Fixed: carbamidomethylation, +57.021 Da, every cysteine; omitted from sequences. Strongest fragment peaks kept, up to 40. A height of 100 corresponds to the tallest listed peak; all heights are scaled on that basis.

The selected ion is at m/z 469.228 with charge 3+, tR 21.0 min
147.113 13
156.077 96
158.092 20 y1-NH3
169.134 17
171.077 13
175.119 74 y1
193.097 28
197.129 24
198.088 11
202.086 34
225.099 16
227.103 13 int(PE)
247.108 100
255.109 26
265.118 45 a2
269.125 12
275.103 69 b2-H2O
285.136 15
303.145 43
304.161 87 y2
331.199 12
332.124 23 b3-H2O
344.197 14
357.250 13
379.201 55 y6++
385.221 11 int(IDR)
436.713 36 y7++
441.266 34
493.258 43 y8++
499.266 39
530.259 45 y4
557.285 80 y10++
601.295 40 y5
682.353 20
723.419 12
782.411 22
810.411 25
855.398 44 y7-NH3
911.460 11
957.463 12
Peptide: EYGAIDRAPEER - 99%
Calculated mass: 1404.6634 Da
Cleavages seen: 8 of 11
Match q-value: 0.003
Order taken from the database: E1-Y2, G3-A4, P9-E10

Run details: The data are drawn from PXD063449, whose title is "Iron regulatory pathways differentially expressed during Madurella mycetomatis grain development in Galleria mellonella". organism=Madurella mycetomatis. Sample conditions: strain: MM55; material: mycelia; treatment: iron limitation; time: 7 days; medium: iron-deplete yeast nitrogen base with glucose and glutamine, pH 6.5; extract: SDS lysate, FASP tryptic digest. Digestion protease: trypsin. Data were collected with HCD fragmentation on Q Exactive.